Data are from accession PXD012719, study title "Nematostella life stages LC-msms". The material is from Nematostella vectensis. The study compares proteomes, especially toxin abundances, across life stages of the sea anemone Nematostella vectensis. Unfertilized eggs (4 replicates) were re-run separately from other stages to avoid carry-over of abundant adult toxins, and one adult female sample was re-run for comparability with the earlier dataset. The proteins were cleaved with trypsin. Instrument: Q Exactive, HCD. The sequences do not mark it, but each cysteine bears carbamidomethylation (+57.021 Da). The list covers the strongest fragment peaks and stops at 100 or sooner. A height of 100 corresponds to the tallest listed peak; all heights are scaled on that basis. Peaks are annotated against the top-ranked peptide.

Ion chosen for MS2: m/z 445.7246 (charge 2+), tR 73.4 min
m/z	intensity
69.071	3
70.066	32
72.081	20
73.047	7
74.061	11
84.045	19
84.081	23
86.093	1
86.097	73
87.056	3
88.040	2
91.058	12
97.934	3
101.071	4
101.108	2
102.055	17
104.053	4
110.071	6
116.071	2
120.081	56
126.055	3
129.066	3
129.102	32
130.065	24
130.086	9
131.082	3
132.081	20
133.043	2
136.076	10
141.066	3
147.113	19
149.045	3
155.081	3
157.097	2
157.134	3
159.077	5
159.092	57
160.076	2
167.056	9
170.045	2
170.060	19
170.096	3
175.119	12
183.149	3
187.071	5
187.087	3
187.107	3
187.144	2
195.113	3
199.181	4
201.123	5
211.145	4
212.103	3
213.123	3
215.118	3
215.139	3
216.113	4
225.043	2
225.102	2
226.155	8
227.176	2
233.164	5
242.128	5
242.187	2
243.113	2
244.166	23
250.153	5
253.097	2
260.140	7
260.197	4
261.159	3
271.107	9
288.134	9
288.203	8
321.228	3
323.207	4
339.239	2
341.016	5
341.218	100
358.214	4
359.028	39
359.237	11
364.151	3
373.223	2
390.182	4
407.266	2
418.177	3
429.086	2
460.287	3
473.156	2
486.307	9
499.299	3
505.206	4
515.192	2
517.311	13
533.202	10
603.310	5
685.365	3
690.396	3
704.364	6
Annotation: {"70.07": "P immonium", "74.06": "T immonium", "84.08": "K-NH3 immonium", "88.04": "D immonium", "101.11": "K immonium", "120.08": "F immonium", "129.10": "y1-H2O", "130.09": "y1-NH3", "147.11": "y1", "159.09": "W immonium", "226.16": "y2-H2O", "244.17": "y2", "260.14": "a2", "288.13": "b2", "323.21": "y3-H2O", "341.22": "y3", "364.15": "internal TFD", "603.31": "y5", "704.36": "y6"}
ID: WTFDPPK
Match probability: 0.99
Modifications: none | Elemental formula: C44H59N9O11 | Calculated monoisotopic mass: 889.4334 Da | Precursor error: +1.4 ppm | Share of listed intensity explained: 43% | Cleavages seen: 5 of 6 | From protein: Ferritin (NEMVEDRAFT_v1g208427, A7S8I5) | Location: 43-49 | Protein's organism: Nematostella vectensis | Order taken from the database: F3-D4